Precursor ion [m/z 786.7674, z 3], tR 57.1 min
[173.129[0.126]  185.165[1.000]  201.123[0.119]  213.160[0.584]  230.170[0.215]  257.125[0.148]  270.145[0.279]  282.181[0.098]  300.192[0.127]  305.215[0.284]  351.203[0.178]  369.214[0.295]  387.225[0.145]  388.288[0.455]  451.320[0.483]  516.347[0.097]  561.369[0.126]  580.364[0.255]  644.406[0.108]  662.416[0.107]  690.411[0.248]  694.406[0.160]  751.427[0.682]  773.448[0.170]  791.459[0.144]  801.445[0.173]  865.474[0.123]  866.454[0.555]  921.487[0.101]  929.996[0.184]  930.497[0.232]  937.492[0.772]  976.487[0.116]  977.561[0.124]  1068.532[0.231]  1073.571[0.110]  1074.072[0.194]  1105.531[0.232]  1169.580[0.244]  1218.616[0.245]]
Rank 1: VISSIEQK[+304.2071]TMADGNEK[+304.2071] (confidence 99%)
PTMs: a TMTpro tag on K8 and a TMTpro tag on K16
Calculated mass: 2357.2758 Da
Explained intensity: 78%
Bond coverage: 14 of 15
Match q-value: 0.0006
Protein match: 14-3-3 protein eta (Ywhah, P68510)
Organism: Mus musculus
Precursor neutral mass: 2357.280 Da
Order not fixed by the main ion series: V1-I2
Fragment matches:
m/z 451.320: y1
m/z 580.364: y2
m/z 694.406: y3
m/z 751.427: y4
m/z 866.454: y5
m/z 937.492: y6
m/z 1068.532: y7
m/z 1169.580: y8
m/z 801.445: y9^2
m/z 865.474: y10^2
m/z 929.996: y11^2
m/z 1073.571: y14^2
m/z 213.160: b2
m/z 300.192: b3
m/z 387.225: b4
m/z 921.487: y11-NH3^2
m/z 282.181: b3-H2O
m/z 369.214: b4-H2O
m/z 185.165: a2
m/z 173.129: internal-IS-CO
m/z 201.123: internal-IS
m/z 561.369: internal-QK[+304.2071]
m/z 644.406: internal-QK[+304.2071]T-H2O
m/z 662.416: internal-QK[+304.2071]T
m/z 690.411: internal-EQK[+304.2071]
m/z 791.459: internal-EQK[+304.2071]T
m/z 305.215: tag ion
m/z 930.497: y11^2+i
m/z 1074.072: y14^2+i

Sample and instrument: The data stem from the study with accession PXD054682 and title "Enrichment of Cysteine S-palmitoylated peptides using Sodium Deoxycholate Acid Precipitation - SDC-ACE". The study's record names Acyrthosiphon pisum and Mus musculus. Sample details: material: tissue membrane protein fraction (pooled TMT mix of six tissues); tmt channels: kidney, heart, brain, liver, brown adipose tissue, white adipose tissue (2 replicates each), tissue mixture; extract: SDC-ACE enriched de-palmitoylated peptides; method: TMTpro labelling, high pH RP fractionation, Orbitrap Exploris 480, HCD; fraction: high pH fraction 04. The sample was digested using trypsin. How were the ions fragmented? By HCD.